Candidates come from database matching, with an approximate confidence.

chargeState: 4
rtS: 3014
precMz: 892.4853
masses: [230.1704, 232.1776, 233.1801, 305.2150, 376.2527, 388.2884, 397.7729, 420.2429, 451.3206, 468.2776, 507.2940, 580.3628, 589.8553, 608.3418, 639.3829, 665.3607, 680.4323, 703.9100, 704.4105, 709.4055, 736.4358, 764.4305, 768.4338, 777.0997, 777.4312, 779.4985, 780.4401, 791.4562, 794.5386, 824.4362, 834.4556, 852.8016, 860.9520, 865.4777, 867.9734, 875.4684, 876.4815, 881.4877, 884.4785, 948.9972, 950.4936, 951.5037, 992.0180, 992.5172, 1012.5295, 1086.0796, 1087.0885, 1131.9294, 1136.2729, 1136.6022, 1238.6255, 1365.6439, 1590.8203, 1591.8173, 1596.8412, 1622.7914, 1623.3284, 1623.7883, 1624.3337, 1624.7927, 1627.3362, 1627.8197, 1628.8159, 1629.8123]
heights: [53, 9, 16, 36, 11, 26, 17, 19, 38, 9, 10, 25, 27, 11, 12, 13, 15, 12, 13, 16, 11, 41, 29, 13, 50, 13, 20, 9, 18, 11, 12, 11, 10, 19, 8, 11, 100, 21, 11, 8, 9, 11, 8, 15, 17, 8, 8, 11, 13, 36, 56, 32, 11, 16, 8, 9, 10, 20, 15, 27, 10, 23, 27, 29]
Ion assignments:
tag ion	305.22
b2²⁺	397.77
y1	451.32
y2	580.36
b6²⁺	589.86
b7²⁺	639.38
b8²⁺	703.91
b8²⁺ M+1	704.41
y3	709.41
b9²⁺	768.43
b13³⁺	777.10
y4	780.44
b2	794.54
b11-H2O²⁺	875.47
y5	881.49
b11²⁺	884.48
b12²⁺	949.00
y6	1012.53
y8	1238.63
Shortlist:
* (tmtpro)-GK(tmtpro)PTGEVEEMTEK(tmtpro)PEMTAEEK(tmtpro) - 99%
Elemental formula: C129[13C]28H260N28[15N]8O51S2 | Share of listed intensity explained: 32% | Cleavages seen: 14 of 20 | Source protein: Cilia- and flagella-associated protein 36 (CFAP36, Q96G28) | Protein's organism: Homo sapiens | Measured neutral mass: 3565.912 Da | Stretches of unproven order: G1-K2, P3-E6, M10-T11, P14-E15

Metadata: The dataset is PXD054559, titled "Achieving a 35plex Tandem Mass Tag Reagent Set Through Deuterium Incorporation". Sample from Homo sapiens. Cell lysis in 8 M urea/EPPS, reduction (TCEP), alkylation (iodoacetamide), chloroform-methanol precipitation, Lys-C/trypsin digestion, TMTpro/TMTproD labelling with bridge channel, pooling, Sep-Pak desalting; Orbitrap Exploris 480 / Eclipse LC-MS/MS. The protease used was trypsin. The experiment used HCD for fragmentation.